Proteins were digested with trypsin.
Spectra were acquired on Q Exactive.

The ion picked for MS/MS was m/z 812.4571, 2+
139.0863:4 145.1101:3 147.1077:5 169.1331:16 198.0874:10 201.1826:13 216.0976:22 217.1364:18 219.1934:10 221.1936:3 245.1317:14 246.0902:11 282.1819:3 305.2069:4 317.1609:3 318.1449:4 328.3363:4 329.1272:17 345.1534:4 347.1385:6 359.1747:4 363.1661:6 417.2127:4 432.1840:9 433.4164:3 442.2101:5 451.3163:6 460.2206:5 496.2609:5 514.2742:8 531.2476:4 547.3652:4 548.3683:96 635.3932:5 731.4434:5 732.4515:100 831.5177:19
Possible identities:
#1 IMNTFSVVPSPK[iTRAQ8plex]: 99%
Modified residues: an iTRAQ 8-plex tag on K12
Mass error: -0.8 ppm
Matched intensity: 75%
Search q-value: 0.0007
Fragment annotation:
139.0863 4 ?
145.1101 3 ?
147.1077 5 ?
169.1331 16 ?
198.0874 10 int NT-H2O
201.1826 13 ?
216.0976 22 int NT
217.1364 18 a_2
219.1934 10 ?
221.1936 3 ?
245.1317 14 b_2
246.0902 11 int MN
282.1819 3 ?
305.2069 4 ?
317.1609 3 ?
318.1449 4 ?
328.3363 4 ?
329.1272 17 int MNT-H2O
345.1534 4 int NTF-H2O
347.1385 6 int MNT
359.1747 4 b_3
363.1661 6 int NTF
417.2127 4 ?
432.1840 9 ?
433.4164 3 ?
442.2101 5 b_4-H2O
451.3163 6 y_1
460.2206 5 b_4
496.2609 5 ?
514.2742 8 ?
531.2476 4 ?
547.3652 4 ?
548.3683 96 y_2
635.3932 5 y_3
731.4434 5 ?
732.4515 100 y_4
831.5177 19 y_5